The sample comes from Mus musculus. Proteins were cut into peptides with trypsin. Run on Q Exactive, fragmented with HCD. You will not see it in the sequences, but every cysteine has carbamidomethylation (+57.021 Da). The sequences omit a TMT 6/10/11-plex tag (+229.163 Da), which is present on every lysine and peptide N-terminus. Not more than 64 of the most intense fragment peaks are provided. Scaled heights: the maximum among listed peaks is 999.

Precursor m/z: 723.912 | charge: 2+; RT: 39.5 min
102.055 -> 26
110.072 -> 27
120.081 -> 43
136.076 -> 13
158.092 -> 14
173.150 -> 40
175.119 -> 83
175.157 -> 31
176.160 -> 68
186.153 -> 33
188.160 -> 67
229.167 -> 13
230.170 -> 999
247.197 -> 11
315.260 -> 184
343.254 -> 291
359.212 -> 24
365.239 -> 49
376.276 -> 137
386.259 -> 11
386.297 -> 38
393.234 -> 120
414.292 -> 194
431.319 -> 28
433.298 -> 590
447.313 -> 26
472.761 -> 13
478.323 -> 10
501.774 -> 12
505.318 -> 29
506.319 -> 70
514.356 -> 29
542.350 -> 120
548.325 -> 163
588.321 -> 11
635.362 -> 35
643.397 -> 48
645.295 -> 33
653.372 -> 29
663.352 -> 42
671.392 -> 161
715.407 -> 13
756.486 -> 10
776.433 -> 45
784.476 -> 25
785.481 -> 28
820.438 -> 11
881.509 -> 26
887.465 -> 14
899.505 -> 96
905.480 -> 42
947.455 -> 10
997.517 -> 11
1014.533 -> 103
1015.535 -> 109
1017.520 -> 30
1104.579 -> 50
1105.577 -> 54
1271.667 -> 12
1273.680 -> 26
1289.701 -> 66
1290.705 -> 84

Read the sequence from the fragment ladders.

The neutral mass calculated from the precursor m/z 723.912 and charge 2+ is 1445.809 Da.

y ladder from the C-terminus, baseline water + proton = 19.018:
y1 376.276: +357.258 = K(+229.16)
y2 433.298: +57.022 = G
y3 548.325: +115.027 = D
y4 663.352: +115.027 = D
y5 776.433: +113.081 = L/I
y6 905.480: +129.047 = E
y8 1104.579: +199.099 = a gap that may be A + Q (this step gives no order)
End of the y ladder to MH+: 342.24 = L/I with the terminal +229.16

Reading from the N-terminal end, the b series starts at a proton (1.007):
b1 343.254: +342.247 = L/I with the terminal +229.16
b2 414.292: +71.038 = A
b3 542.350: +128.058 = Q
b4 671.392: +129.042 = E
b5 784.476: +113.084 = L/I
b6 899.505: +115.029 = D
b7 1014.533: +115.028 = D
Final b -> MH+ less water: 414.27 = a gap that may be G + K(+229.16) (this step gives no order)

matched_peptide = LAQELDDGK; calculated_mass = 1445.813 Da. Caveat: nothing in these steps tells L from I.

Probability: 0.99
Peak labels: 230.17 [intact tag], 433.30 [y2], 343.25 [b1], 414.29 [b2], 315.26 [a1], 548.33 [y3], 671.39 [b4], 376.28 [y1], 542.35 [b3], 1015.54 [y7-H2O], 1014.53 [b7], 899.51 [b6], 1105.58 [y8 isotope], 1104.58 [y8], 643.40 [a4], 776.43 [y5], 905.48 [y6], 663.35 [y4], 386.30 [a2], 514.36 [a3], 102.06 [imm E], 784.48 [b5], 887.47 [y6-H2O], 715.41 [p-NH3++], 756.49 [a5]